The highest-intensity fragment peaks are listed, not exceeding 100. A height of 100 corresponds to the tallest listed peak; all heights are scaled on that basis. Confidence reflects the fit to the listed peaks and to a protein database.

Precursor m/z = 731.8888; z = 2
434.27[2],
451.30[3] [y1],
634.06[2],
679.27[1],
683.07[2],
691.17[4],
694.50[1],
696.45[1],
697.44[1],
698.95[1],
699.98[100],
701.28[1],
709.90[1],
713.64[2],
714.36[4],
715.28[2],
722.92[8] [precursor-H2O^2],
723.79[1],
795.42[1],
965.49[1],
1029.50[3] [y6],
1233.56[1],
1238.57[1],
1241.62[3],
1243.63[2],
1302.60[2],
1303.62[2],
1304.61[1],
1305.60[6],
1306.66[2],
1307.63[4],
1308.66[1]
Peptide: [TMTpro]-ESM[Oxidation]TNEK[TMTpro], probability 0.90
Calculated mass: 1461.7630 Da
Precursor error: +0.0 ppm
Bonds covered: 2 of 6
Protein match: Proliferation marker protein Ki-67 (MKI67, P46013)
Residues: 1725-1731
Neutral mass: 1461.763 Da

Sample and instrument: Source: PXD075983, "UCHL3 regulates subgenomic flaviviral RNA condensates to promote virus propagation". The origin of the sample is Homo sapiens. Experimental condition: strain: HEK293; material: streptavidin pulldown of cell lysate; extract: biotinylated proteins (BASU proximity labelling, streptavidin enrichment); mixed conditions: ZIKV sfRNA-BoxB or control RNA motif, Zika virus or mock infection. Digestion was done with trypsin. Note that the data were acquired on Q Exactive HF with CID fragmentation. Fragment tolerance: 0.5 m/z.